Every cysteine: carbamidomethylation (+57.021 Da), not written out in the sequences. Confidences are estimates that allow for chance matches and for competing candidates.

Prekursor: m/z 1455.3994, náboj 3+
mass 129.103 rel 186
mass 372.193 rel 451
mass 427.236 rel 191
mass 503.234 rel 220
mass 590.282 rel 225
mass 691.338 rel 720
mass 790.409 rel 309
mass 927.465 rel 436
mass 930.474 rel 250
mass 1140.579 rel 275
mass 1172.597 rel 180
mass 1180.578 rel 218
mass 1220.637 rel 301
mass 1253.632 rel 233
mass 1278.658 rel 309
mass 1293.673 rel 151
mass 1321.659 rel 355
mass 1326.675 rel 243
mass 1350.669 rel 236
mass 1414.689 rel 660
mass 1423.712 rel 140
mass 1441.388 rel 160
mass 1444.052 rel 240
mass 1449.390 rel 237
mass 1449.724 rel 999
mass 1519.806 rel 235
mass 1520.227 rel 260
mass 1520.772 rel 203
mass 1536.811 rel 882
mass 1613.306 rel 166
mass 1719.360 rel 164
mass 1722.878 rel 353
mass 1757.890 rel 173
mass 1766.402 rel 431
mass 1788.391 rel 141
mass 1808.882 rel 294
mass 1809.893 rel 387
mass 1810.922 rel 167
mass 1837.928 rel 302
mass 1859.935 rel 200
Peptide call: (-17.03)-QFLMSDKPLHLEASLDKEIYYHGEPISVNVHVTNNTNK
Probability correct: 90%
Modifications: cyclisation to pyroglutamate on the N-terminus
Elemental formula: C195H299N51O61S
Calculated monoisotopic mass: 4363.1583 Da
Matched intensity: 76%
Cleavages seen: 15 of 37
Neutral mass: 4363.176 Da
What each peak is:
  129.103 y1-18
  372.193 b3
  503.234 b4
  590.282 y5
  691.338 y6
  790.409 y7
  927.465 y8
  930.474 y17^2
  1140.579 y10
  1180.578 b10
  1278.658 y22^2
  1293.673 b11
  1321.659 b22^2
  1326.675 y12
  1414.689 b24^2
  1449.390 precursor-18^3
  1449.724 precursor-17^3
  1519.806 y14-17
  1536.811 y14
  1719.360 b30^2
  1722.878 y16
  1757.890 y31-17^2
  1766.402 y31^2
  1808.882 b16
  1809.893 b16 iso1
  1859.935 y17

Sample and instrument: Sample origin: Homo sapiens. For digestion, trypsin was used. Fragmentation was done with HCD.